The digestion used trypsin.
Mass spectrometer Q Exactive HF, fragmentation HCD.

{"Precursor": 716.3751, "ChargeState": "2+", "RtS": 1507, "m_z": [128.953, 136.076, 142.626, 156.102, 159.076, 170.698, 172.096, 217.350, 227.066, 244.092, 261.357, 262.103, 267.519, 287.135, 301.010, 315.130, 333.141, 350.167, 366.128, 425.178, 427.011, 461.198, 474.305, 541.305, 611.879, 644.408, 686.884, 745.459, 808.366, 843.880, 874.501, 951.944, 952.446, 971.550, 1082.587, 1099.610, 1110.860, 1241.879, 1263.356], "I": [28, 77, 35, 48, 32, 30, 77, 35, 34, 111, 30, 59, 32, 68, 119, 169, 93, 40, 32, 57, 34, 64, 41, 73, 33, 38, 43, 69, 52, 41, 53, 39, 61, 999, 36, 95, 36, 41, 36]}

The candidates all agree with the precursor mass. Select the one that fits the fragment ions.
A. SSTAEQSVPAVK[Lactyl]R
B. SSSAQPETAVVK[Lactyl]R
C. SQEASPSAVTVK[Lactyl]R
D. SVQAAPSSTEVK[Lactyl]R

Result: B, SSSAQPETAVVK[Lactyl]R.

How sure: good, 90%
Interpreted peaks:
mz,ion
159.076,internal-SA
244.092,b(3)-H2O
262.103,b(3)
287.135,internal-SAQ
315.130,b(4)-H2O
333.141,b(4)
461.198,b(5)
474.305,y(3)
541.305,y(9)-H2O^2
644.408,y(5)
745.459,y(6)
874.501,y(7)
971.550,y(8)
1082.587,y(9)-NH3
1099.610,y(9)